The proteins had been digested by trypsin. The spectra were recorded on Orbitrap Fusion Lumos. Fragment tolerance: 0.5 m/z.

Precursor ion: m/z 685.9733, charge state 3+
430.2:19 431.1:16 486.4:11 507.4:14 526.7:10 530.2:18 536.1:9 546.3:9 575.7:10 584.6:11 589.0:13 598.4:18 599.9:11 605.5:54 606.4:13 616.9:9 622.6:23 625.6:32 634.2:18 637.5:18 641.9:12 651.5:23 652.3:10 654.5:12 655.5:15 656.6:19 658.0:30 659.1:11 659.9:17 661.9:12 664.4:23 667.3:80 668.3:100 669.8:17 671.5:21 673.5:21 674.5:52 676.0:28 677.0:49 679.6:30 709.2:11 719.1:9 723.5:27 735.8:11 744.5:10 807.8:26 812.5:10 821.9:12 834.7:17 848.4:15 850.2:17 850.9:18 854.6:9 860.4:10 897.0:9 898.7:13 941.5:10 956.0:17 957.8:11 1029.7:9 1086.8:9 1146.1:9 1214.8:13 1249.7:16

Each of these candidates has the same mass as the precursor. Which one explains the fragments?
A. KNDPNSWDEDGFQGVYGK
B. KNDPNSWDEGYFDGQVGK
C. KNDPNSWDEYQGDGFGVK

KNDPNSWDEYQGDGFGVK, candidate C. Ion matches (b and y): 7 for A, 7 for B and 12 for C.

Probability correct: 0.99
Fragment annotation: y5 = 507.4, y6 = 622.6, y7 = 679.6, y8 = 807.8, y11 = 1214.8, y13²⁺ = 744.5, y15²⁺ = 850.2, b6 = 656.6, b8 = 957.8, b9 = 1086.8, b10 = 1249.7, b10²⁺ = 625.6, y6-NH3 = 605.5, y6-NH3+i = 606.4